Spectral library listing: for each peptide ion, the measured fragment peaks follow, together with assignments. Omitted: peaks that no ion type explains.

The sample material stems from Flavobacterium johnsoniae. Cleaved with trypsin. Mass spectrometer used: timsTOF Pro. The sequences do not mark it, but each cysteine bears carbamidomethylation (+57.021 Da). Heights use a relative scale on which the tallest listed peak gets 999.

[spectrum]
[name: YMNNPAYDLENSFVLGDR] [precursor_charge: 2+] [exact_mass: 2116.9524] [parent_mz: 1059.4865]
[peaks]
2117.965;999 prec
1036.518;97 y9
523.192;54 b4
1264.625;33 y11
460.257;31 y4
706.394;30 y6
691.291;24 b6
495.206;21 a4
798.390;21 y14 2+
674.267;21 b6-NH3
347.170;13 y3
409.155;13 b3
1194.461;11 b10-NH3
1050.477;11 prec-H2O 2+
1149.605;11 y10
854.342;10 b7
1211.514;10 b10
Chance of being right: 0.99

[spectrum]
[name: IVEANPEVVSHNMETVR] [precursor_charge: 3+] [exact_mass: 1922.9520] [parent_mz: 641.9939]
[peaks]
1711.805;999 y15
1397.684;859 y12
1511.730;451 y13
1810.881;404 y16
1072.527;298 y9
791.885;277 y14 2+
973.445;248 y8
749.364;154 y6
1694.805;145 y15-NH3
886.424;140 y7
635.324;128 y5
847.398;99 y15-H2O 2+
413.234;87 b4
326.169;84 int. PEV
375.234;82 y3
341.147;75 int. NPE
536.766;69 y9 2+
342.204;58 b3
1282.611;44 y11-H2O
1300.613;37 y11
577.289;32 y10-H2O 2+
Chance of being right: 0.99

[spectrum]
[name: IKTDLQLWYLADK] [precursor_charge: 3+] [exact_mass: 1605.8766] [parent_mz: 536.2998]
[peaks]
609.324;999 y5
795.401;900 y6
699.406;499 b6
812.486;364 b7
571.349;321 b5
908.479;302 y7
446.262;255 y4
463.231;199 int. LWY
389.695;180 y6-NH3 2+
1493.814;160 y12
458.227;153 int. TDLQ
333.177;151 y3
330.166;72 int. TDL
681.384;68 b6-H2O
350.209;66 b6 2+
230.150;58 int. KT
Chance of being right: 0.99